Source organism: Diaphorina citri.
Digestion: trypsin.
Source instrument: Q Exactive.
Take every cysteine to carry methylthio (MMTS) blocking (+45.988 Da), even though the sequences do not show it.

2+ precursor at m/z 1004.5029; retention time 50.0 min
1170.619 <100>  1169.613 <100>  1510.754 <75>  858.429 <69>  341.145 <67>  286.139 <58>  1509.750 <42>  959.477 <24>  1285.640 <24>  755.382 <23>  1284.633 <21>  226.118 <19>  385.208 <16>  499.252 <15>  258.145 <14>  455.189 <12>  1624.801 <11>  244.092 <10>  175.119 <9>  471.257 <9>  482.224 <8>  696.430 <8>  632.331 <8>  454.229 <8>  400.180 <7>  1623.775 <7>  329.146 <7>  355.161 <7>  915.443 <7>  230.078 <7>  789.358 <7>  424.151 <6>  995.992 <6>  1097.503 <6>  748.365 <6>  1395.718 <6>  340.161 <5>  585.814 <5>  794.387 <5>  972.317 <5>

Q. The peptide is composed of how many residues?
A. The peptide is 18 residues long.

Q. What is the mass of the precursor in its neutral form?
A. In daltons, 2006.991, from (m/z − 1.00728) × 2.

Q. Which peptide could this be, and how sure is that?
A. {"DGIVNPQDPITPETLNER": "99%"}

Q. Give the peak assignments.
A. 175.119: y1, 226.118: int. PQ, 244.092: int. QD, 258.145: a3, 286.139: b3, 340.161: int. NPQ, 341.145: int. PQD, 385.208: b4, 454.229: int. QDPI, 455.189: int. NPQD, 471.257: a5, 482.224: b5-NH3, 499.252: b5, 632.331: y5, 755.382: y13 2+, 858.429: y7, 959.477: y8, 995.992: precursor-NH3 2+, 1169.613: y10, 1170.619: y10 isotope, 1284.633: y11, 1285.640: y11 isotope, 1509.750: y13, 1510.754: y13 isotope, 1623.775: y14

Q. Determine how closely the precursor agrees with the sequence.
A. m/z calculated: 1004.5027. Resulting error: +0.2 ppm.

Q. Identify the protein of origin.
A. Uncharacterized protein LOC103506518 (LOC103506518, A0A3Q0IRW1), residues 293 to 310; number of other genes with the same peptide: 1.

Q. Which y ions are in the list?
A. y1, y5, y7, y8, y10, y11, y13 and y14.

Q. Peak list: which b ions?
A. b3, b4 and b5.